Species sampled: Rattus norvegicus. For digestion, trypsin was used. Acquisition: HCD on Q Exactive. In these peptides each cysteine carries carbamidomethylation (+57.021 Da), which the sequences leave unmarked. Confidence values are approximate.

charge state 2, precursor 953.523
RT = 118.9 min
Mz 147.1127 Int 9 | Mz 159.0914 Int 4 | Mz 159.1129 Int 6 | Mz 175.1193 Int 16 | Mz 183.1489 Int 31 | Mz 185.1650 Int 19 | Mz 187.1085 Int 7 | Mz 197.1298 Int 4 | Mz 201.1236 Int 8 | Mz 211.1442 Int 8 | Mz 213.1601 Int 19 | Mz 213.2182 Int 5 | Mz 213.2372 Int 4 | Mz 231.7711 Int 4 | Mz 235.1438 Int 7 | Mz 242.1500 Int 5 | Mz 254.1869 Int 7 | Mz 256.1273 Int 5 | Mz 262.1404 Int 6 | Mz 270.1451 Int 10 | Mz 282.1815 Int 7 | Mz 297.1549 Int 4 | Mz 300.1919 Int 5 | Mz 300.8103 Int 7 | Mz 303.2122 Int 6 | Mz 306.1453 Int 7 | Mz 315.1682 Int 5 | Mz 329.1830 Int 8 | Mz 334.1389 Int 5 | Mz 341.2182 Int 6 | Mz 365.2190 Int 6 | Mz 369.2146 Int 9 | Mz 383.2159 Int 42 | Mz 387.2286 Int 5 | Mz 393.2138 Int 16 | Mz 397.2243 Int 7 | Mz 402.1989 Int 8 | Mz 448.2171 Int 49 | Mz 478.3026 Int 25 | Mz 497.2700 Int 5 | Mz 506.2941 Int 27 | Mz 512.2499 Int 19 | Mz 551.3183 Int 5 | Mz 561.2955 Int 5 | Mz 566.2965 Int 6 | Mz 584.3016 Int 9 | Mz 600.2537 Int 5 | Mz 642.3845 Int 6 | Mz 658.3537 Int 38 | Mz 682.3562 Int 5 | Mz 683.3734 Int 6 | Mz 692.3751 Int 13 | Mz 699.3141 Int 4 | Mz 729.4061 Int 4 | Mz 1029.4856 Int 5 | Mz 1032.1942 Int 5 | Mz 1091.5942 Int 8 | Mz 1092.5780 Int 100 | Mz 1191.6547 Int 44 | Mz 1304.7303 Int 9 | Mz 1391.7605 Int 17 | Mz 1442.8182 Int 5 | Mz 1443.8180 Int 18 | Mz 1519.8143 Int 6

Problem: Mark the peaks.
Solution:
| m/z | ion |
|---|---|
| 175.12 | y1 +R |
| 383.22 | y3 +AH |
| 682.36 | y6 +IAN[+0.9840] |
| 1092.58 | y10 |
| 1191.65 | y11 +V |
| 1304.73 | y12 +I |
| 1391.76 | y13 +S |
| 1519.81 | y14 +Q |
| 201.12 | b2 +IS |
| 387.23 | b4 +SV |
| 270.15 | b3-H2O |
| 369.21 | b4-H2O |
| 497.27 | b5-H2O |
| 584.30 | b6-H2O |
| 282.18 | internal PAL |
| 297.15 | internal SVQ-H2O |
| 300.19 | internal SIV |
| 315.17 | internal SVQ |
| 329.18 | internal QSI |
| 402.20 | internal SSVQ |

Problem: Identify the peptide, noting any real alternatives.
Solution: ISSVQSIVPALEIAN[+0.9840]AHR
Confidence: 98%

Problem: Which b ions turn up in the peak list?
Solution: b2 and b4.

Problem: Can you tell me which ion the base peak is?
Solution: m/z 1092.5780, ion y10, the last 10 residues (PALEIANAHR), charge 1+.

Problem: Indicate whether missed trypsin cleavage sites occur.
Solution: None present.

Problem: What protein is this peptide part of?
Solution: 60 kDa heat shock protein, mitochondrial (Hspd1, P63039), residues 251 to 268; the same sequence is also encoded elsewhere (other genes: 1).